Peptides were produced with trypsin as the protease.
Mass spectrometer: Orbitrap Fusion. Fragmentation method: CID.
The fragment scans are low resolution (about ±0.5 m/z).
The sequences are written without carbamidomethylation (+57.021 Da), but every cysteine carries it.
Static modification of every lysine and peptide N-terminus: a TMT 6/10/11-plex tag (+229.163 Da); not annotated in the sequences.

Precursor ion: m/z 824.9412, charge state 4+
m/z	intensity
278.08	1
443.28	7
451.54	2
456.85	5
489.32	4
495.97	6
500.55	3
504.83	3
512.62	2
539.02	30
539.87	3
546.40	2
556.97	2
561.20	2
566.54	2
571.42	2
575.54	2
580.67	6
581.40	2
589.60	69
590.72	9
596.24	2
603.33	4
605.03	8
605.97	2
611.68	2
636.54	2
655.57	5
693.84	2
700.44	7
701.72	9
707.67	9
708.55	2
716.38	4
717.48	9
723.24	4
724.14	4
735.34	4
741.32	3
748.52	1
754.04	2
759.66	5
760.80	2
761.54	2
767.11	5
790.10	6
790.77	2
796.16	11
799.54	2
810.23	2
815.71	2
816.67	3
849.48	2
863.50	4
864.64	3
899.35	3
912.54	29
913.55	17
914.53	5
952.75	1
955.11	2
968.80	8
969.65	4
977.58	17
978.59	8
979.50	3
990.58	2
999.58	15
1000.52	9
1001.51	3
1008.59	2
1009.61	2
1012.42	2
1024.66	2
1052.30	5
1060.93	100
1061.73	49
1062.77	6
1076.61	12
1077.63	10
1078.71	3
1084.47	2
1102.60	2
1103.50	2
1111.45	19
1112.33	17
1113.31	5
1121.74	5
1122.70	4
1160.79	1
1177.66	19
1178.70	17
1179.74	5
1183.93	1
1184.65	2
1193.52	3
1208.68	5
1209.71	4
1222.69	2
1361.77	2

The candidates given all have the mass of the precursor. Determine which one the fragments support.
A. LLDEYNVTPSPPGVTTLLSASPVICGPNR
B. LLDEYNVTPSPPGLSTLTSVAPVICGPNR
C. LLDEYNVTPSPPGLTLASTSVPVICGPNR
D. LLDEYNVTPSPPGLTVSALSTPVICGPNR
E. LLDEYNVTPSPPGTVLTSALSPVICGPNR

Best fit: E

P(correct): 99%
Peak labels: 443.28 is y4, 603.33 is y5, 716.38 is y6, 912.54 is y8, 456.85 is y8(2+), 999.58 is y9, 968.80 is y19(2+), 1060.93 is y21(2+), 1111.45 is y22(2+), 700.44 is b4, 863.50 is b5, 977.58 is b6, 1076.61 is b7, 539.02 is b7(2+), 1177.66 is b8, 589.60 is b8(2+), 864.64 is b5 M+1, 913.55 is y8 M+1, 978.59 is b6 M+1, 1000.52 is y9 M+1, 1077.63 is b7 M+1, 1178.70 is b8 M+1